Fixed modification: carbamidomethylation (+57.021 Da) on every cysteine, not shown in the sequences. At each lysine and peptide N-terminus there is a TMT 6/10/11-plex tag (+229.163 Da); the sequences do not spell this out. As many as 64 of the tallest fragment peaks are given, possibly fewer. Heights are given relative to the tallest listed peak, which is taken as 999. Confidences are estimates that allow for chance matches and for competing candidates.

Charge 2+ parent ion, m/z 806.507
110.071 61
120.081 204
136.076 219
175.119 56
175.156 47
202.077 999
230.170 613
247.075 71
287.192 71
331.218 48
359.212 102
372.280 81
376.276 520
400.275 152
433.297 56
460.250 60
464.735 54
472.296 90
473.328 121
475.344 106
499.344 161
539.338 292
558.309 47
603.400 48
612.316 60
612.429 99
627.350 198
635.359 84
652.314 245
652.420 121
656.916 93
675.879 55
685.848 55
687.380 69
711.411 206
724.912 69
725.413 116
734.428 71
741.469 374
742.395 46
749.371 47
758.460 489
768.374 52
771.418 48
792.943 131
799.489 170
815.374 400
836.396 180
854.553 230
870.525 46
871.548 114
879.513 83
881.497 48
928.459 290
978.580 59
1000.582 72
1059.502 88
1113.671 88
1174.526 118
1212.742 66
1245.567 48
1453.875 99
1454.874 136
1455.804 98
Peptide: GIVLELPGEVK, probability 99%
Molecular formula: C69[13C]8H132N14[15N]2O20
Intensity explained: 34%
Cleavages seen: 8 of 10
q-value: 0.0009
Protein: Large ribosomal subunit protein uL6 (rplF, A0A1Z3W7M0)
Protein positions: 112-122
Neutral mass: 1610.999 Da
Cleavage: one end was not made by the enzyme
Order not fixed by the main ion series: P7-E9
Ion assignments: 376.276: y1; 475.344: y2; 758.460: y5; 871.548: y6; 1000.582: y7; 1113.671: y8; 1212.742: y9; 287.192: b1; 400.275: b2; 499.344: b3; 612.429: b4; 741.469: b5; 854.553: b6; 372.280: a2; 230.170: tag ion

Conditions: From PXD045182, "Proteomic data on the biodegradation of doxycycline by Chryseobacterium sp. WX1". This sample is of Chryseobacterium sp. P567 origin. Sample details: strain: WX1; material: cells; time: 24 h; medium: doxycycline degradation medium. enzyme=trypsin. Data were collected with HCD fragmentation on Orbitrap Exploris 480.